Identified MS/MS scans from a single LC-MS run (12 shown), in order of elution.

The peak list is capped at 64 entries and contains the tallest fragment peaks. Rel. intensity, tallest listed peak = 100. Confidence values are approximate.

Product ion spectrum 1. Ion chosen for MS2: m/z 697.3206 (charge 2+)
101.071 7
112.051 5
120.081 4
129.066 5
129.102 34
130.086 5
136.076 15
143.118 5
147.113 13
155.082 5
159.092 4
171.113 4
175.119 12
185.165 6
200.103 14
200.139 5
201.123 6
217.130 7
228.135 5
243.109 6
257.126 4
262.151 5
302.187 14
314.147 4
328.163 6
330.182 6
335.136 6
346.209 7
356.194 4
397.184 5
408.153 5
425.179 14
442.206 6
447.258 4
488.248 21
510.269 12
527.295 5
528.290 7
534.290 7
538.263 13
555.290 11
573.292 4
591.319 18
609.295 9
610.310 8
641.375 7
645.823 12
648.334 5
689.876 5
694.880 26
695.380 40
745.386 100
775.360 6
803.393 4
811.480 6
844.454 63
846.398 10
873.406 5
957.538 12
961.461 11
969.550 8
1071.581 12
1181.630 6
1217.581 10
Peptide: NGYNVAGEAENGAK 90%
Molecular formula: C57H88N18O23
Mass error: -0.2 ppm
Interpreted peaks:
y1+ 147.113
y8+ 775.360
y9+ 846.398
b3+ 335.136
y1-H2O+ 129.102
y1-NH3+ 130.086
y2-NH3+ 201.123
imm Y 136.076
Looks chimeric with: KAPEGTGIIAGGPAR/2 at m/z 697.89, with y1+ 175.119, b2+ 200.139, y6+ 528.290, y7+ 641.375, y9+ 811.480, y11+ 969.550

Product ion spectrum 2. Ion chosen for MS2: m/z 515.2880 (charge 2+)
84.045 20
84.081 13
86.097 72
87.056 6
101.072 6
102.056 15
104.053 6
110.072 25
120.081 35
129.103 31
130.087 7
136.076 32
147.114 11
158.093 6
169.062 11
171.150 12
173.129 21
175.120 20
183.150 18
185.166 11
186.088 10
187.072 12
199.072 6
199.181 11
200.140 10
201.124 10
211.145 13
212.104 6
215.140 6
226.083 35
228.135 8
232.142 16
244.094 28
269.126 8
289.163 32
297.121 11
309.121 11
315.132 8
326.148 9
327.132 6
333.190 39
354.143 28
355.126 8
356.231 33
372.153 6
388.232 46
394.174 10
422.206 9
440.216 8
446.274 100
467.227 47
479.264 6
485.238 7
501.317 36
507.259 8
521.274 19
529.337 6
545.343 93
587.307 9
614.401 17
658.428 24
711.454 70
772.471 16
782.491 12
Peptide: EGANLVITGR 99%
Molecular formula: C43H76N14O15
Mass error: -0.0 ppm
Interpreted peaks:
y1+ 175.120
y2+ 232.142
y3+ 333.190
y4+ 446.274
y5+ 545.343
y6+ 658.428
y7+ 772.471
b2+ 187.072
b4+ 372.153
b5+ 485.238
y1-NH3+ 158.093
b2-H2O+ 169.062
b4-H2O+ 354.143
b4-NH3+ 355.126
b5-H2O+ 467.227
a1+ 102.056
internal AN 186.088
internal NL-CO 200.140
internal IT 215.140
internal NL 228.135
imm E-H2O 84.045
imm L/I 86.097
imm N 87.056

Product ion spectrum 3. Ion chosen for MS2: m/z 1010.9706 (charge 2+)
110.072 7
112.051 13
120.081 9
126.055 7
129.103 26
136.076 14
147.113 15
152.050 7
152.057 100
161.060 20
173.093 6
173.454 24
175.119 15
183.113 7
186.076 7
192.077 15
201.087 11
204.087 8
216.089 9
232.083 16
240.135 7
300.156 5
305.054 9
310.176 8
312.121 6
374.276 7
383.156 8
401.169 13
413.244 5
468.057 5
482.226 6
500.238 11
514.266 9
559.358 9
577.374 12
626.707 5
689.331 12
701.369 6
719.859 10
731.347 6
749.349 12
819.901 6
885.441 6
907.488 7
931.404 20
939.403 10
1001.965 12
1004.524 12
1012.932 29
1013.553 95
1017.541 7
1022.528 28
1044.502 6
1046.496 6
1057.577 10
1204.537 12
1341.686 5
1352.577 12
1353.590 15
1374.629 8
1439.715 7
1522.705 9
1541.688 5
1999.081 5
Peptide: EAEAVFGIC(+57.02)SDHSEDVKK 90%
Molecular formula: C85H133N23O32S
Mass error: +2.9 ppm
Interpreted peaks:
y1+ 147.113
y3+ 374.276
y9+ 1044.502
y10+ 1204.537
y12+ 1374.629
b2+ 201.087
b4+ 401.169
b5+ 500.238
y1-H2O+ 129.103
b3-H2O+ 312.121
b4-H2O+ 383.156
b5-H2O+ 482.226
a2+ 173.093
precursor-H2O++ 1001.965
imm H 110.072
imm F 120.081

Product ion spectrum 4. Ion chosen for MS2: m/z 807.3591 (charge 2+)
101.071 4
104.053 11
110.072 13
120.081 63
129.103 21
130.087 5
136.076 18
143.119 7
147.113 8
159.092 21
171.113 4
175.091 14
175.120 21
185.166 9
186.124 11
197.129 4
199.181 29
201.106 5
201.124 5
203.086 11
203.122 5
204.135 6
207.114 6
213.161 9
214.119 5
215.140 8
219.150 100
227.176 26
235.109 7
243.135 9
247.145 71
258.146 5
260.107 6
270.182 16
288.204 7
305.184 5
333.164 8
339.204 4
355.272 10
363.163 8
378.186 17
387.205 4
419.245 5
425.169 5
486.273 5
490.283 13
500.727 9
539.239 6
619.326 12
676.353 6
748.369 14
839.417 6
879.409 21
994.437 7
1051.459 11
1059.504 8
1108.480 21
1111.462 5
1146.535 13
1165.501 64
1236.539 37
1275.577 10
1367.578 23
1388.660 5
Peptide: FVMAGGGDMEEAMIR 99%
Molecular formula: C67H108N18O22S3
Mass error: -0.7 ppm
Interpreted peaks:
y1+ 175.120
y2+ 288.204
y3+ 419.245
y4+ 490.283
y5+ 619.326
y6+ 748.369
y7+ 879.409
y8+ 994.437
y9+ 1051.459
y10+ 1108.480
y11+ 1165.501
y12+ 1236.539
y13+ 1367.578
b2+ 247.145
b3+ 378.186
a2+ 219.150
internal MA-CO 175.091
internal MA 203.086
internal MAG 260.107
imm M 104.053
imm F 120.081

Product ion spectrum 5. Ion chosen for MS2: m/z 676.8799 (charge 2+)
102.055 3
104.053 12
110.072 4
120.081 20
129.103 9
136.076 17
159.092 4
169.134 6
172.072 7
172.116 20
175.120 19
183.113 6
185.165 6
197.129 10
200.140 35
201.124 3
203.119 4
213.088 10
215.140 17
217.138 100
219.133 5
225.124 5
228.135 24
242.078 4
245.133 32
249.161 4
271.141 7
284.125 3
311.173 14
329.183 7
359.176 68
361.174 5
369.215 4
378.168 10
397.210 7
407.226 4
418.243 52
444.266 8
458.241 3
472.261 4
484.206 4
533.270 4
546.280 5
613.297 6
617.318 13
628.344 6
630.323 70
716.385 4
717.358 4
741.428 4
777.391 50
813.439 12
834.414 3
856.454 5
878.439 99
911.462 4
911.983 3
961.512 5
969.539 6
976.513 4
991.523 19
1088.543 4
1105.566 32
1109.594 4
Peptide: GNVIIDIPENIR 90%
Molecular formula: C59H101N17O19
Mass error: -0.5 ppm
Interpreted peaks:
y1+ 175.120
y5+ 628.344
y6+ 741.428
y7+ 856.454
y8+ 969.539
b2+ 172.072
b3+ 271.141
imm E 102.055
Looks chimeric with: MINITFPDGSVR/2 at m/z 675.35, with b2+ 245.133, b3+ 359.176, y4+ 418.243, b4+ 472.261, y5+ 533.270, y6+ 630.323, y7+ 777.391, y8+ 878.439, y9+ 991.523, y10+ 1105.566

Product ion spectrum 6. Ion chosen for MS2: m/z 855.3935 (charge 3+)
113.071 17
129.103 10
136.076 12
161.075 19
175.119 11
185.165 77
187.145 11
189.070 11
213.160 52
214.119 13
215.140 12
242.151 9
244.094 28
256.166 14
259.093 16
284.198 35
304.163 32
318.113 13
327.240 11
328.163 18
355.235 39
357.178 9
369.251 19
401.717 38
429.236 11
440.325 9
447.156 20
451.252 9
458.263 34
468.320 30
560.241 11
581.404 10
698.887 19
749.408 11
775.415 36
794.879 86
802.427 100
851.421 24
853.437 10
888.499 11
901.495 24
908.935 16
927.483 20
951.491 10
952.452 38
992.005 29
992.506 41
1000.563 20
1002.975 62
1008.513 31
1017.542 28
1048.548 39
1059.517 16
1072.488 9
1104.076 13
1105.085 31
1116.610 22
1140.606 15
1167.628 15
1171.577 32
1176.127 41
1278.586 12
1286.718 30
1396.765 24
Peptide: GMEELTSDIPNVSEDATKDLDER 99%
Molecular formula: C104H170N28O45S
Mass error: -0.3 ppm
Interpreted peaks:
y1+ 175.119
y2+ 304.163
y11+ 1278.586
y14++ 794.879
y15++ 851.421
y16++ 908.935
y17++ 952.452
y18++ 1002.975
y19++ 1059.517
b2+ 189.070
b3+ 318.113
b4+ 447.156
b5+ 560.241
a2+ 161.075
internal TKDL 458.263
Looks chimeric with: IVAALLENNQTPEGIVVPEC(+57.02)LRK/3 at m/z 855.14, with b2+ 213.160, b3+ 284.198, b4+ 355.235, b5+ 468.320, b6+ 581.404, y6+ 802.427, y7+ 901.495, y8+ 1000.563, y12+ 1396.765

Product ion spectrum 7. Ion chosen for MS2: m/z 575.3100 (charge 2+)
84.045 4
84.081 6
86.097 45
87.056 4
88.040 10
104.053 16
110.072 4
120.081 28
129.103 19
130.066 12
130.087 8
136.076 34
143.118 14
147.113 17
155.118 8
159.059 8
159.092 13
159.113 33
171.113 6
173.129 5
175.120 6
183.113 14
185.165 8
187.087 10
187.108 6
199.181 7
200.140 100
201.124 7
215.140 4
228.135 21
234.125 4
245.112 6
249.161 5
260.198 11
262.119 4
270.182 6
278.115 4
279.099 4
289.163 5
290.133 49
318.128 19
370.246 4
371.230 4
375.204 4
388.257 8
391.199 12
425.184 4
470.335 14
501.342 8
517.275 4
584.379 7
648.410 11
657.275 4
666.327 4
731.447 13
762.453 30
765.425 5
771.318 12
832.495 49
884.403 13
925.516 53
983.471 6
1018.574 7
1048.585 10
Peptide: MWTFNPILK 99%
Molecular formula: C56H84N12O12S
Mass error: +0.2 ppm
Interpreted peaks:
y1+ 147.113
y2+ 260.198
y4+ 470.335
y5+ 584.379
y6+ 731.447
y7+ 832.495
y8+ 1018.574
b2+ 318.128
y1-H2O+ 129.103
y1-NH3+ 130.087
a2+ 290.133
imm K-NH3 84.081
imm L/I 86.097
imm N 87.056
imm M 104.053
imm F 120.081
imm W 159.092

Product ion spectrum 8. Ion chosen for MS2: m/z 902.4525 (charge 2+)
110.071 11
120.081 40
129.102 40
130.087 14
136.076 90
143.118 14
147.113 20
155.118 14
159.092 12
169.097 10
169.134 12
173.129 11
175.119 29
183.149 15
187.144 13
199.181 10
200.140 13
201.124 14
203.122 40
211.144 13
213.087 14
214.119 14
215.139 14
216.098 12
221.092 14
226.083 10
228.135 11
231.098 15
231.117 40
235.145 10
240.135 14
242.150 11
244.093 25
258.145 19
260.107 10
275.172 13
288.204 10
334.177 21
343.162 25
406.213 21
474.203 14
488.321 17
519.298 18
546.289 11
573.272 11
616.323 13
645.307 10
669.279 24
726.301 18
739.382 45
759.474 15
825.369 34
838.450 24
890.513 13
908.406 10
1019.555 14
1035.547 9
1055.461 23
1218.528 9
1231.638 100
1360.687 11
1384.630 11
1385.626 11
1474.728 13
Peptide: VMVNEPDEMSAISILR 99%
Molecular formula: C76H130N20O26S2
Mass error: -0.1 ppm
Interpreted peaks:
y1+ 175.119
y2+ 288.204
y4+ 488.321
y7+ 759.474
y8+ 890.513
y9+ 1019.555
y11+ 1231.638
y11++ 616.323
y12+ 1360.687
y13+ 1474.728
b2+ 231.117
b5+ 573.272
a2+ 203.122
internal VNE 343.162
internal MVNE 474.203

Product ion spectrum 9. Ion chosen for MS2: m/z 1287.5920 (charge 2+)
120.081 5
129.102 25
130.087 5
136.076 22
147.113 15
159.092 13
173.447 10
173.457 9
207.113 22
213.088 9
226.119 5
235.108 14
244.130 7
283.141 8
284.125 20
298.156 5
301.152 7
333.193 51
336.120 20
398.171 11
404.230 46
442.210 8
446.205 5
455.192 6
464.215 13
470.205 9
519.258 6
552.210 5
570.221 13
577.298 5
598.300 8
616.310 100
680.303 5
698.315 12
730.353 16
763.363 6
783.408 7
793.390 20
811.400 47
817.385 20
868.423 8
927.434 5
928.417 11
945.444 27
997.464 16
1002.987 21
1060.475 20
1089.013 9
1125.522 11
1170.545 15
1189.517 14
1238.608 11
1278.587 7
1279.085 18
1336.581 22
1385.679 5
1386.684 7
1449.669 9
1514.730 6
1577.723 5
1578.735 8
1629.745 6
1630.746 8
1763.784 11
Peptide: SFYGDKLGEQLFEDQSNPDAWK 99%
Molecular formula: C116H164N28O39
Mass error: -0.6 ppm
Interpreted peaks:
y1+ 147.113
y2+ 333.193
y3+ 404.230
y4+ 519.258
y5+ 616.310
y6+ 730.353
y7+ 817.385
y8+ 945.444
y9+ 1060.475
y10+ 1189.517
y11+ 1336.581
y12+ 1449.669
y13+ 1577.723
y15+ 1763.784
y17++ 1002.987
y19++ 1089.013
y20++ 1170.545
b2+ 235.108
b3+ 398.171
b4+ 455.192
b5+ 570.221
b6+ 698.315
b7+ 811.400
b8+ 868.423
b9+ 997.464
b10+ 1125.522
b11+ 1238.608
b12+ 1385.679
b13+ 1514.730
b14+ 1629.745
y1-H2O+ 129.102
y1-NH3+ 130.087
y5-H2O+ 598.300
y8-H2O+ 927.434
y8-NH3+ 928.417
b5-H2O+ 552.210
b6-H2O+ 680.303
b7-H2O+ 793.390
a2+ 207.113
a7+ 783.408
precursor-H2O++ 1278.587
precursor-NH3++ 1279.085
internal PD 213.088
internal DK 244.130
internal PDA 284.125
internal GDK 301.152
internal YGD 336.120
internal YGDK 464.215
internal PDAW 470.205
imm F 120.081
imm Y 136.076
imm W 159.092
b12+ 13C 1386.684
y13+ 13C 1578.735
b14+ 13C 1630.746

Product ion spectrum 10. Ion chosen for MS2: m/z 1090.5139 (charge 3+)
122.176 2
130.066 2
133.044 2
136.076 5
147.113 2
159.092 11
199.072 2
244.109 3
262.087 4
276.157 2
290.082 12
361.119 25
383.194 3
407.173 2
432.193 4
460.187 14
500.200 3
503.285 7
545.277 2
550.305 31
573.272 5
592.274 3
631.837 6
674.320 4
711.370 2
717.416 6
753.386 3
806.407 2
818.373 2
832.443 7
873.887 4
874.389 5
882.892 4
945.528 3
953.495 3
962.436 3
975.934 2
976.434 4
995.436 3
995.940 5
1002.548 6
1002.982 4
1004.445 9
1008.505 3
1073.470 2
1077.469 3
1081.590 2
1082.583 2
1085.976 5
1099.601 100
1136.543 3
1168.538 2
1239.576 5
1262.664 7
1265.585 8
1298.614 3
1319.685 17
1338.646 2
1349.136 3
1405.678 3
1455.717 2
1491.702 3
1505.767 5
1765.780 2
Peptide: C(+57.02)EAVLTPHVEEPEGSEWGYPGLDTINLEK 99%
Molecular formula: C144H217N35O50S
Mass error: -1.1 ppm
Interpreted peaks:
y1+ 147.113
y2+ 276.157
y4+ 503.285
y6+ 717.416
y7+ 832.443
y8+ 945.528
y9+ 1002.548
y10+ 1099.601
y10++ 550.305
y11+ 1262.664
y11++ 631.837
y12+ 1319.685
y13+ 1505.767
y13++ 753.386
y18++ 1002.982
y23++ 1298.614
y24++ 1349.136
y25++ 1405.678
b2+ 290.082
b3+ 361.119
b4+ 460.187
b5+ 573.272
b6+ 674.320
b10+ 1136.543
b11+ 1265.585
b15++ 818.373
b16++ 882.892
b17++ 975.934
b18++ 1004.445
b19++ 1085.976
y10-H2O+ 1081.590
y10-NH3+ 1082.583
b16-H2O++ 873.887
b18-H2O++ 995.436
a1+ 133.044
a2+ 262.087
a4+ 432.193
a5+ 545.277
internal WG 244.109
internal PGLD 383.194
internal WGY 407.173
internal PEGSE 500.200
internal PHVEE 592.274
imm Y 136.076
imm W 159.092
b16-H2O++ 13C 874.389
b17++ 13C 976.434
b18-H2O++ 13C 995.940

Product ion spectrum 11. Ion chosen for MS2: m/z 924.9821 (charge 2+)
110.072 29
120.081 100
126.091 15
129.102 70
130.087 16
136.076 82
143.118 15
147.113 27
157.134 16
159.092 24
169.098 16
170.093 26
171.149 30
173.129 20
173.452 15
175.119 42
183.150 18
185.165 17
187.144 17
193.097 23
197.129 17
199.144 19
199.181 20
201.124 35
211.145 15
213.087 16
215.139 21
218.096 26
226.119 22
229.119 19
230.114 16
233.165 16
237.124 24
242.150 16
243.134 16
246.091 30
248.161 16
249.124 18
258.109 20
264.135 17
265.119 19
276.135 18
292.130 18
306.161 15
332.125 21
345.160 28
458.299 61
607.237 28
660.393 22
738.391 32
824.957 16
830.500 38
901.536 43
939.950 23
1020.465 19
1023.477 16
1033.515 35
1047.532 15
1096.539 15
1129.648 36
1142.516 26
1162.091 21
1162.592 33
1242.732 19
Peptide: DSFQEIDIAGITTPITK 99%
Molecular formula: C82H133N19O29
Mass error: -1.1 ppm
Interpreted peaks:
y1+ 147.113
y2+ 248.161
y4+ 458.299
y6+ 660.393
y8+ 830.500
y9+ 901.536
y11+ 1129.648
y12+ 1242.732
b5+ 607.237
y1-H2O+ 129.102
y1-NH3+ 130.087
b3-H2O+ 332.125
internal IAG 242.150
imm F 120.081

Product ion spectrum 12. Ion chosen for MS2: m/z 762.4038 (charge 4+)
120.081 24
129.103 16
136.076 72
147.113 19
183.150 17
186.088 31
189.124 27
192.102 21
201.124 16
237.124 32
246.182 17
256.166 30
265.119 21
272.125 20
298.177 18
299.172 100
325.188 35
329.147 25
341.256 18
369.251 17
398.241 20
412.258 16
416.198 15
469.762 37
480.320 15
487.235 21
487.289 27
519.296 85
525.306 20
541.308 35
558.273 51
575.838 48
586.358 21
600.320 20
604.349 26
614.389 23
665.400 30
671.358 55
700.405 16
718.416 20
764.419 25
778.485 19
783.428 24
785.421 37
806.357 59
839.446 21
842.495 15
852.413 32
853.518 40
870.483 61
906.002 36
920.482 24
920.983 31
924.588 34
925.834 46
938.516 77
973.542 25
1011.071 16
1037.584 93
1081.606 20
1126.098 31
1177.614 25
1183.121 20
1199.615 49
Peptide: DGVPSIINPDDLAGLEAALELKDKNPDVK 90%
Molecular formula: C133H220N34O47
Mass error: -0.3 ppm
Interpreted peaks:
y1+ 147.113
y2+ 246.182
y6+ 700.405
y16++ 870.483
y17++ 906.002
y21++ 1126.098
y22++ 1183.121
y26+++ 925.834
b3+ 272.125
y1-H2O+ 129.103

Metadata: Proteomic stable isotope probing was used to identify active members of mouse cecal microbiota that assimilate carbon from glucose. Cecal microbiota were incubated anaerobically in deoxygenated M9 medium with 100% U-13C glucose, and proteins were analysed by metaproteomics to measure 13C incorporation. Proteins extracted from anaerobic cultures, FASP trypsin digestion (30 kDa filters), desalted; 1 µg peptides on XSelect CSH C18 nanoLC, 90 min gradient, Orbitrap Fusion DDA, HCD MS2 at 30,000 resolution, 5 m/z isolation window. Recorded for this sample: organism: mouse cecal microbiota; treatment: 100% U-13C glucose labelling; medium: deoxygenated M9 medium with 0.3 g/L sodium thioglycolate; setting: anaerobic incubation. The digestion used trypsin. Fragmentation by HCD; spectra measured on Orbitrap Fusion Lumos.